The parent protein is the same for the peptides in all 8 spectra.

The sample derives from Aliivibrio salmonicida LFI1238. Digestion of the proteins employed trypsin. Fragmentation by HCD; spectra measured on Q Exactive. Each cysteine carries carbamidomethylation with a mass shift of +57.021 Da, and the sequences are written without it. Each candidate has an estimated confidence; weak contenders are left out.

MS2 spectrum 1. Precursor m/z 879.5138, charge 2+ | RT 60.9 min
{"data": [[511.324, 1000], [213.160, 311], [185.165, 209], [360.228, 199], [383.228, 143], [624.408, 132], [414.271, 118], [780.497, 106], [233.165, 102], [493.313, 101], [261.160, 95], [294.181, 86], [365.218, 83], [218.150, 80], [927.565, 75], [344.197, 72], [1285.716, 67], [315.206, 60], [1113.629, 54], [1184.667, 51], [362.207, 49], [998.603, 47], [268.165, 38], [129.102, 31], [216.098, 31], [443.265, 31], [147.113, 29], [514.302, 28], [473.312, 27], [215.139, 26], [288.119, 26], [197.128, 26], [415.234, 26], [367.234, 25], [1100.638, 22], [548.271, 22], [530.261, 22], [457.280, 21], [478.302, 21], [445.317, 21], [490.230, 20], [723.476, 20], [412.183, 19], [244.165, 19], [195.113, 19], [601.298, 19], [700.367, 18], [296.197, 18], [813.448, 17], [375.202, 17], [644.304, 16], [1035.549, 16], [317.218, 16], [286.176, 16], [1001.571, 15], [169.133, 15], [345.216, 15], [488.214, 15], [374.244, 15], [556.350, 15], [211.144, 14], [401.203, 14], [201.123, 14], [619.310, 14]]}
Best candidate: VIFLTADAFGVLPPVAK [almost certain, 99%]
Matched peaks:
| m/z | ion |
|---|---|
| 511.324 | y5 |
| 213.160 | b2 |
| 185.165 | a2 |
| 360.228 | b3 |
| 624.408 | y6 |
| 414.271 | y4 |
| 780.497 | y8 |
| 233.165 | IF-CO internal |
| 261.160 | IF internal |
| 294.181 | PPV internal |
| 365.218 | PPVA internal |
| 218.150 | y2 |
| 927.565 | y9 |
| 344.197 | FLT-H2O internal |
| 1285.716 | y13 |
| 1113.629 | y11 |
| 1184.667 | y12 |
| 362.207 | FLT internal |
| 998.603 | y10 |
| 268.165 | PVA internal |
| 129.102 | y1-H2O |
| 147.113 | y1 |
| 473.312 | b4 |
| 215.139 | LT internal |
| 288.119 | TAD internal |
| 197.128 | PV internal |
| 367.234 | GVLP internal |
| 445.317 | a4 |
| 723.476 | y7 |
| 195.113 | PP internal |
| 813.448 | b8-H2O |
| 375.202 | AFGV internal |
| 1035.549 | b10 |
| 317.218 | y3 |
| 286.176 | LTA internal |
| 169.133 | PV-CO internal |
| 374.244 | IFL internal |
| 556.350 | b5-H2O |
| 211.144 | LP internal |
| 401.203 | LTAD internal |
| 201.123 | y2-NH3 |

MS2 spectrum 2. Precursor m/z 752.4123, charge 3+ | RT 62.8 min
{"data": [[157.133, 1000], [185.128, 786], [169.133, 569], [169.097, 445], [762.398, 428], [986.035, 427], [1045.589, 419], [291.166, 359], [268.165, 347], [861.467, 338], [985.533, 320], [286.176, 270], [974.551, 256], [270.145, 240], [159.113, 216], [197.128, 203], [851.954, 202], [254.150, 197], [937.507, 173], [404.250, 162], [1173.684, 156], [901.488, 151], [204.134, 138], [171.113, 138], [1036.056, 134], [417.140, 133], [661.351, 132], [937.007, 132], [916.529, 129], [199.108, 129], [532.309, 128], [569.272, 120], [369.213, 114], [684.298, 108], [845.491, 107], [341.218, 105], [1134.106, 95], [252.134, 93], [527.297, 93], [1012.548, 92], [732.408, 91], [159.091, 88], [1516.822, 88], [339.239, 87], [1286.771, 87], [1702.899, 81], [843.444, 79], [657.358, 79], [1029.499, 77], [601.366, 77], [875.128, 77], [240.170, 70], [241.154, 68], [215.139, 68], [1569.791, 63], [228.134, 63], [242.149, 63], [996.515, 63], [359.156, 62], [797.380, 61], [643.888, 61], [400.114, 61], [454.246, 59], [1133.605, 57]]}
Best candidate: AITPAVWDDLKALVTEQLSGK [almost certain, 99%]
Matched peaks:
| m/z | ion |
|---|---|
| 157.133 | a2 |
| 185.128 | b2 |
| 169.097 | PA internal |
| 762.398 | y7 |
| 986.035 | y18++ M+1 |
| 1045.589 | y10 |
| 291.166 | y3 |
| 268.165 | b3-H2O |
| 861.467 | y8 |
| 985.533 | y18++ |
| 286.176 | b3 |
| 974.551 | y9 |
| 270.145 | TPA internal |
| 197.128 | IT-H2O internal |
| 851.954 | y15++ |
| 937.507 | y17++ M+1 |
| 404.250 | y4 |
| 1173.684 | y11 |
| 901.488 | y16++ |
| 204.134 | y2 |
| 171.113 | AV internal |
| 1036.056 | y19++ |
| 417.140 | WDD internal |
| 661.351 | y6 |
| 937.007 | y17++ |
| 199.108 | TP internal |
| 532.309 | y5 |
| 569.272 | PAVWD internal |
| 369.213 | TPAV internal |
| 684.298 | PAVWDD internal |
| 252.134 | TPA-H2O internal |
| 159.091 | imm(W) |
| 1516.822 | y14 |
| 1286.771 | y12 |
| 1702.899 | y15 |
| 657.358 | y18+++ |
| 215.139 | IT internal |
| 242.149 | QL internal |
| 359.156 | TEQ internal |
| 643.888 | y12++ |
| 454.246 | PAVW internal |

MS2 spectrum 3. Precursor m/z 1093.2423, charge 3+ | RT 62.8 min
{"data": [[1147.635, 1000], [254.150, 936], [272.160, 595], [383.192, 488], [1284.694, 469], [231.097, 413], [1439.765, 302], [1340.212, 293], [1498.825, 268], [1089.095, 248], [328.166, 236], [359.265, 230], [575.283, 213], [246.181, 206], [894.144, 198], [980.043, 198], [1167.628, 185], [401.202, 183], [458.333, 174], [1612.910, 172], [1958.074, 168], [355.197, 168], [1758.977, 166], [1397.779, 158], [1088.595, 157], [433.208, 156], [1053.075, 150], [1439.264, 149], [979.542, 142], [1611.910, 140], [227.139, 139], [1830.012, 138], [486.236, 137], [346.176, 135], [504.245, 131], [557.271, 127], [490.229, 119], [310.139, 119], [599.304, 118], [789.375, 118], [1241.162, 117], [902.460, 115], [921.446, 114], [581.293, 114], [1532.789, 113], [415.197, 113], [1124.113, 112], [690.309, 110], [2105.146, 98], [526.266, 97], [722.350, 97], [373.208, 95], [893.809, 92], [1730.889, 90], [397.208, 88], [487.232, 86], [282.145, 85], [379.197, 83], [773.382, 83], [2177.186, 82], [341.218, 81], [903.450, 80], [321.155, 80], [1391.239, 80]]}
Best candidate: GITEPTPTFSAAFGAAFLTLHPTQYAEVLVK [almost certain, 99%]
Matched peaks:
| m/z | ion |
|---|---|
| 1147.635 | y10 |
| 254.150 | b3-H2O |
| 272.160 | b3 |
| 383.192 | b4-H2O |
| 1284.694 | y11 |
| 231.097 | TE internal |
| 1439.765 | y27++ M+1 |
| 1340.212 | y25++ |
| 1498.825 | y13 |
| 1089.095 | y20++ M+1 |
| 328.166 | PTF-H2O internal |
| 359.265 | y3 |
| 575.283 | PTFSAA internal |
| 246.181 | y2 |
| 980.043 | y18++ M+1 |
| 1167.628 | y22++ |
| 401.202 | b4 |
| 458.333 | y4 |
| 1612.910 | y14 M+1 |
| 1958.074 | y18 |
| 1758.977 | y15 |
| 1397.779 | y12 |
| 1088.595 | y20++ |
| 433.208 | PTFS internal |
| 1053.075 | y19++ |
| 1439.264 | y27++ |
| 979.542 | y18++ |
| 1611.910 | y14 |
| 1830.012 | y16 |
| 346.176 | PTF internal |
| 504.245 | PTFSA internal |
| 490.229 | PTQY internal |
| 599.304 | b6 |
| 1241.162 | y23++ |
| 581.293 | b6-H2O |
| 1124.113 | y21++ |
| 690.309 | PTQYAE internal |
| 2105.146 | y19 |
| 373.208 | a4 |
| 397.208 | PTPT internal |

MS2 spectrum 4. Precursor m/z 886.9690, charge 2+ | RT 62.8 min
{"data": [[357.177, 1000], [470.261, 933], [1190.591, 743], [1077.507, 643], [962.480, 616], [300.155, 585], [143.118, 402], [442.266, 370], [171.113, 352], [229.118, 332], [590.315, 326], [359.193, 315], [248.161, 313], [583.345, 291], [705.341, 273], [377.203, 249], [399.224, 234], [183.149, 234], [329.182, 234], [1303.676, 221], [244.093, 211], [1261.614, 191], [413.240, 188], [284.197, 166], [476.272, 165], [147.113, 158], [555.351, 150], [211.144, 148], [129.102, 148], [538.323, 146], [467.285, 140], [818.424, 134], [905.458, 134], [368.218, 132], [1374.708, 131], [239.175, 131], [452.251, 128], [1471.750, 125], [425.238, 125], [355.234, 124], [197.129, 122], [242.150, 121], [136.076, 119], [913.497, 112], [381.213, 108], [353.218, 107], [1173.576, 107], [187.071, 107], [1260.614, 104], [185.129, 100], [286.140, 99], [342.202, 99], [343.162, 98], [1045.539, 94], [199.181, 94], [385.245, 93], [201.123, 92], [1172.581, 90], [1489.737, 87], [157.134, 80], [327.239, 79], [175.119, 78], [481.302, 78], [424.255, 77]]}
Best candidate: GIIDAILDGSIDNVETK [almost certain, 99%]
Matched peaks:
| m/z | ion |
|---|---|
| 470.261 | b5 |
| 1190.591 | y11 |
| 1077.507 | y10 |
| 962.480 | y9 |
| 300.155 | IDA internal |
| 143.118 | a2 |
| 442.266 | a5 |
| 171.113 | b2 |
| 229.118 | ID internal |
| 590.315 | y5 |
| 359.193 | y3-H2O |
| 248.161 | y2 |
| 583.345 | b6 |
| 705.341 | y6 |
| 377.203 | y3 |
| 399.224 | b4 |
| 1303.676 | y12 |
| 413.240 | IIDA internal |
| 284.197 | b3 |
| 476.272 | y4 |
| 147.113 | y1 |
| 555.351 | a6 |
| 129.102 | y1-H2O |
| 818.424 | y7 |
| 905.458 | y8 |
| 1374.708 | y13 |
| 452.251 | b5-H2O |
| 381.213 | b4-H2O |
| 1173.576 | y11-H2O M+1 |
| 187.071 | DA internal |
| 185.129 | AI internal |
| 286.140 | LDG internal |
| 342.202 | IID internal |
| 343.162 | IDN internal |
| 201.123 | SI internal |
| 1172.581 | y11-H2O |
| 1489.737 | y14 |
| 157.134 | AI-CO internal |

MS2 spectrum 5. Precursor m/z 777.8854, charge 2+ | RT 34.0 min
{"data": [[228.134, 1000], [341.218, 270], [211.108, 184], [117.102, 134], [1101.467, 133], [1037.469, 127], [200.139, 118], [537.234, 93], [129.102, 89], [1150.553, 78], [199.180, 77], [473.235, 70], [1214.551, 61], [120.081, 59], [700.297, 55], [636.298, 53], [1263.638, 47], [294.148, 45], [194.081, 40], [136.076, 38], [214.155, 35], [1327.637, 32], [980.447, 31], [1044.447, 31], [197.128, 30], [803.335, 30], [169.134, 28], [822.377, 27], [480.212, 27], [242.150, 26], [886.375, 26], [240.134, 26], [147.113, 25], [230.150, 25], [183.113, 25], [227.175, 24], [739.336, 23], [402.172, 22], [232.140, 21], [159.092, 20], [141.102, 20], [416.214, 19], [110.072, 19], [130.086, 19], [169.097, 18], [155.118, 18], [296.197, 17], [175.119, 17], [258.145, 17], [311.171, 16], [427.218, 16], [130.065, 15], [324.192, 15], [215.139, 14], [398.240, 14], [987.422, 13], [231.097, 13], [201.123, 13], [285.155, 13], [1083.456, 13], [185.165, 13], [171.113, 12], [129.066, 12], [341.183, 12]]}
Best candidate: VQIIGGTWYGGEM(ox)K [almost certain, 99%]
Matched peaks:
| m/z | ion |
|---|---|
| 228.134 | b2 |
| 341.218 | b3 |
| 211.108 | b2-NH3 |
| 1101.467 | y10 |
| 1037.469 | y10-CH4SO |
| 200.139 | a2 |
| 537.234 | y5 |
| 129.102 | y1-H2O |
| 1150.553 | y11-CH4SO |
| 199.180 | II-CO internal |
| 473.235 | y5-CH4SO |
| 1214.551 | y11 |
| 700.297 | y6 |
| 636.298 | y6-CH4SO |
| 1263.638 | y12-CH4SO |
| 294.148 | y2 |
| 136.076 | imm(Y) |
| 214.155 | QI-CO internal |
| 1327.637 | y12 |
| 980.447 | y9-CH4SO |
| 1044.447 | y9 |
| 822.377 | y7-CH4SO |
| 480.212 | y4 |
| 242.150 | QI internal |
| 886.375 | y7 |
| 147.113 | y1 |
| 230.150 | y2-CH4SO |
| 227.175 | II internal |
| 159.092 | imm(W) |
| 416.214 | y4-CH4SO |
| 130.086 | y1-NH3 |
| 324.192 | b3-NH3 |
| 987.422 | y8 |
| 1083.456 | y10-H2O |
| 171.113 | IG internal |

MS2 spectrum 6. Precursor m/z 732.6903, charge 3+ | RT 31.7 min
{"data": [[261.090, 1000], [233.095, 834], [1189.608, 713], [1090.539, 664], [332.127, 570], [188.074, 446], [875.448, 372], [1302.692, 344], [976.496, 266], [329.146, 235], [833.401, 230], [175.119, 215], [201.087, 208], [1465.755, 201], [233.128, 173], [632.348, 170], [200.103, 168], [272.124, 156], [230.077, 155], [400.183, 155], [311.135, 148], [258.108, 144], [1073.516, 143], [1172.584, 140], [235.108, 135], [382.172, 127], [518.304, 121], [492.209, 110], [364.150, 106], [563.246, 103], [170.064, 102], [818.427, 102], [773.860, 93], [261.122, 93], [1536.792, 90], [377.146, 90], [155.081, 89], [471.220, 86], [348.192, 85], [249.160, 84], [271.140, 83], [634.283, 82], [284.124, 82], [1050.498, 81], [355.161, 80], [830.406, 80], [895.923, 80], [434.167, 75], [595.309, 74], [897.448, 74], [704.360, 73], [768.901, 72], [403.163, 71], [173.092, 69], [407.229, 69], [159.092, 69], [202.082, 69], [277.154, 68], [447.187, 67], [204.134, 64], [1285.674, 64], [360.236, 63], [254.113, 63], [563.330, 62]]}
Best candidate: MEAAGAEAYIVNTGWNGTGKR [almost certain, 99%]
Matched peaks:
| m/z | ion |
|---|---|
| 261.090 | b2 |
| 233.095 | a2 |
| 1189.608 | y11 |
| 1090.539 | y10 |
| 332.127 | b3 |
| 875.448 | y8 |
| 1302.692 | y12 |
| 976.496 | y9 |
| 329.146 | EAAG internal |
| 175.119 | y1 |
| 201.087 | EA internal |
| 1465.755 | y13 |
| 632.348 | y6 |
| 200.103 | AAG internal |
| 272.124 | EAA internal |
| 258.108 | GAE internal |
| 1073.516 | y10-NH3 |
| 1172.584 | y11-NH3 |
| 235.108 | AY internal |
| 518.304 | y5 |
| 364.150 | EAY internal |
| 818.427 | y7 |
| 1536.792 | y14 |
| 348.192 | AYI internal |
| 249.160 | YI-CO internal |
| 271.140 | AAGA internal |
| 595.309 | y11++ |
| 897.448 | y17++ |
| 768.901 | y14++ |
| 403.163 | b4 |
| 173.092 | EA-CO internal |
| 159.092 | imm(W) |
| 277.154 | YI internal |
| 1285.674 | y12-NH3 |
| 360.236 | y3 |
| 254.113 | EAA-H2O internal |

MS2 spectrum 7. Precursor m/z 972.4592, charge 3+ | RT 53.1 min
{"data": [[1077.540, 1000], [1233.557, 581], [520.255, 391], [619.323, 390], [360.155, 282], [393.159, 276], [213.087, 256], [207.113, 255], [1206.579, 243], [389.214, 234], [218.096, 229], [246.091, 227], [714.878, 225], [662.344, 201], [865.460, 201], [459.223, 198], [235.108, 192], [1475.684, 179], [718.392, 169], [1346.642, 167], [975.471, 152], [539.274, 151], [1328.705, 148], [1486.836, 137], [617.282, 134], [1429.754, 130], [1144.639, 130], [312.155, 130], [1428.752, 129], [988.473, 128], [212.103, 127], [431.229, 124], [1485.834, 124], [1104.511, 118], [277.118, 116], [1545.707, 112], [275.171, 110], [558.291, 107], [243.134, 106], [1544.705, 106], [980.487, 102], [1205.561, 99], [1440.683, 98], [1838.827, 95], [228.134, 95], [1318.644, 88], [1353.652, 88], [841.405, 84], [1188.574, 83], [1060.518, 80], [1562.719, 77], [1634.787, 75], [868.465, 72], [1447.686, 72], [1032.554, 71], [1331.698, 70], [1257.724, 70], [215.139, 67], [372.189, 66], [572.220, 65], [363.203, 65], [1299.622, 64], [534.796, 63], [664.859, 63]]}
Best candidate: NMFIRPTDEELESFEPDFVVMNGAK [almost certain, 99%]
Matched peaks:
| m/z | ion |
|---|---|
| 1077.540 | y10 |
| 1233.557 | b10 |
| 520.255 | y5 |
| 619.323 | y6 |
| 360.155 | PDF internal |
| 393.159 | b3 |
| 213.087 | PD internal |
| 207.113 | SF-CO internal |
| 1206.579 | y11 |
| 389.214 | y4 |
| 218.096 | a2 |
| 246.091 | b2 |
| 662.344 | b5 |
| 865.460 | y8 |
| 459.223 | PDFV internal |
| 235.108 | SF internal |
| 1475.684 | b12 |
| 718.392 | y7 |
| 1346.642 | b11 |
| 975.471 | b8 |
| 539.274 | y10++ |
| 617.282 | b10++ |
| 1104.511 | b9 |
| 277.118 | FE internal |
| 1545.707 | b13-H2O M+1 |
| 275.171 | y3 |
| 558.291 | PDFVV internal |
| 243.134 | EL internal |
| 1544.705 | b13-H2O |
| 980.487 | y9 |
| 1205.561 | y21++ |
| 1440.683 | y13 |
| 1838.827 | b15 |
| 1318.644 | a11 |
| 1353.652 | y12 |
| 1188.574 | y11-H2O |
| 1060.518 | y10-NH3 |
| 1562.719 | b13 |
| 1447.686 | a12 |
| 215.139 | EL-CO internal |
| 372.189 | y4-NH3 |
| 572.220 | PTDEE internal |

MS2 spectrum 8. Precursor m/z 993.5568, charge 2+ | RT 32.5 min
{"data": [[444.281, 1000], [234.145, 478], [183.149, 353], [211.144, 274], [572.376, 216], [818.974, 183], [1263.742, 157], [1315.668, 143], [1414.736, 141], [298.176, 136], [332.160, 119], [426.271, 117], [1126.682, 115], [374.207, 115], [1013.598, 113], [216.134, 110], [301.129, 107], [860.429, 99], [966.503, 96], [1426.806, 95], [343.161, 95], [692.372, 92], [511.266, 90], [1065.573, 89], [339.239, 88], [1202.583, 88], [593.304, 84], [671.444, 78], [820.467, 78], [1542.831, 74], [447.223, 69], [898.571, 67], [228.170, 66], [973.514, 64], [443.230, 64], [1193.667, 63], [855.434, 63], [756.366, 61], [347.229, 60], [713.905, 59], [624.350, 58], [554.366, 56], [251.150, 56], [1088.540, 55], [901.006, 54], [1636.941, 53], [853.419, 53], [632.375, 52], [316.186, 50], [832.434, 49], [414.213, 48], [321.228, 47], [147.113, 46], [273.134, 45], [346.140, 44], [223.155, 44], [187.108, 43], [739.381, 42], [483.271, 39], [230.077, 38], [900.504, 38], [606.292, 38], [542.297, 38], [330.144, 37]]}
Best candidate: VSYPIYHIDNIVKPISK [almost certain, 99%]
Matched peaks:
| m/z | ion |
|---|---|
| 444.281 | y4 |
| 234.145 | y2 |
| 183.149 | PI-CO internal |
| 211.144 | PI internal |
| 572.376 | y5 |
| 818.974 | y14++ |
| 1263.742 | y11 |
| 1315.668 | b11 |
| 1414.736 | b12 |
| 298.176 | PIS internal |
| 332.160 | b3-H2O |
| 426.271 | y4-H2O |
| 1126.682 | y10 |
| 374.207 | YPI internal |
| 1013.598 | y9 |
| 216.134 | y2-H2O |
| 301.129 | YH internal |
| 860.429 | b7 |
| 1426.806 | y12 |
| 343.161 | IDN internal |
| 511.266 | PIYH internal |
| 339.239 | KPI internal |
| 1202.583 | b10 |
| 671.444 | y6 |
| 1542.831 | b13 |
| 447.223 | b4 |
| 898.571 | y8 |
| 228.170 | VK internal |
| 973.514 | b8 |
| 347.229 | y3 |
| 713.905 | y12++ |
| 624.350 | PIYHI internal |
| 554.366 | y5-H2O |
| 251.150 | HI internal |
| 1088.540 | b9 |
| 901.006 | y15++ M+1 |
| 1636.941 | y14 |
| 632.375 | y11++ |
| 832.434 | a7 |
| 414.213 | IYH internal |
| 147.113 | y1 |
| 273.134 | YH-CO internal |
| 223.155 | HI-CO internal |
| 187.108 | b2 |
| 739.381 | PIYHID internal |
| 230.077 | DN internal |
| 900.504 | y15++ |
| 542.297 | b5-H2O |

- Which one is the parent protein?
  Phosphoenolpyruvate carboxykinase (ATP) (pckA, B6EGP7).

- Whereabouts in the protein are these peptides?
  AITPAVWDDLKALVTEQLSGK (96-116), NMFIRPTDEELESFEPDFVVMNGAK (150-174), VQIIGGTWYGGEMK (199-212), VSYPIYHIDNIVKPISK (334-350), VIFLTADAFGVLPPVAK (357-373), GITEPTPTFSAAFGAAFLTLHPTQYAEVLVK (397-427), MEAAGAEAYIVNTGWNGTGKR (429-449), GIIDAILDGSIDNVETK (457-473).

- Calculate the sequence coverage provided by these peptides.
  The peptides include 163 of the 541 residues of the protein (30%).